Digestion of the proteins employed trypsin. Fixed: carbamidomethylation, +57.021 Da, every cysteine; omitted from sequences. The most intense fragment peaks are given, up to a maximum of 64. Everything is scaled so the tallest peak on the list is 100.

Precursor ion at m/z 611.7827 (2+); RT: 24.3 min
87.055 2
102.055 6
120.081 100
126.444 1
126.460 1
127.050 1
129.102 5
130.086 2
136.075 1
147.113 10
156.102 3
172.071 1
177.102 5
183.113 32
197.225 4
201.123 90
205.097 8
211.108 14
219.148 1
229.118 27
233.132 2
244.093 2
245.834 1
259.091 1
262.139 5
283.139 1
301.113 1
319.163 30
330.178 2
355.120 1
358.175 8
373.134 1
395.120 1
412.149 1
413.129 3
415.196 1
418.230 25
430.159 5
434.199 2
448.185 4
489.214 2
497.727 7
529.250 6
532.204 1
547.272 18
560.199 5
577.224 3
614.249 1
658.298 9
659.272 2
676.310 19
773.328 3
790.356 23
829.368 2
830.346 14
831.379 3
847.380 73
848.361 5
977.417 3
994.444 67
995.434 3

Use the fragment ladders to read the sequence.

Precursor m/z = 611.7827, charge = 2+, neutral mass = 1221.551 Da.

y ladder from the C-terminus, baseline water + proton = 19.018:
y1 147.113: +128.095 = K
y2 262.139: +115.026 = D
y3 319.163: +57.024 = G
y4 418.230: +99.067 = V
y5 547.272: +129.042 = E
y6 676.310: +129.038 = E
y7 790.356: +114.046 = N
y8 847.380: +57.024 = G
y9 994.444: +147.064 = F
Last y ion to MH+: 228.11 = a gap consistent with D + L/I, or E + V

So far the sequence reads (228.11 Da)FGNEEVGDK, with masses in place of the unread parts.

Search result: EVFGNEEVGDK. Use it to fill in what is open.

228.11 = EV (calculated 228.111)
Whole peptide: calculated 1221.551 Da, measured 1221.551.

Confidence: very strong
Fragment assignments:
| m/z | ion |
|---|---|
| 87.055 | imm N |
| 102.055 | a1+ |
| 120.081 | imm F |
| 129.102 | y1-H2O+ |
| 130.086 | y1-NH3+ |
| 147.113 | y1+ |
| 172.071 | internal GN |
| 177.102 | internal FG-CO |
| 201.123 | a2+ |
| 205.097 | internal FG |
| 211.108 | b2-H2O+ |
| 229.118 | b2+ |
| 244.093 | internal NE |
| 259.091 | internal EE |
| 262.139 | y2+ |
| 301.113 | internal GNE |
| 319.163 | y3+ |
| 358.175 | b3-H2O+ |
| 373.134 | internal NEE |
| 415.196 | b4-H2O+ |
| 418.230 | y4+ |
| 430.159 | internal GNEE |
| 448.185 | internal FGNE |
| 489.214 | y9-NH3++ |
| 497.727 | y9++ |
| 547.272 | y5+ |
| 658.298 | y6-H2O+ |
| 659.272 | b6-NH3+ |
| 676.310 | y6+ |
| 773.328 | y7-NH3+ |
| 790.356 | y7+ |
| 829.368 | y8-H2O+ |
| 830.346 | y8-NH3+ |
| 847.380 | y8+ |
| 977.417 | y9-NH3+ |
| 994.444 | y9+ |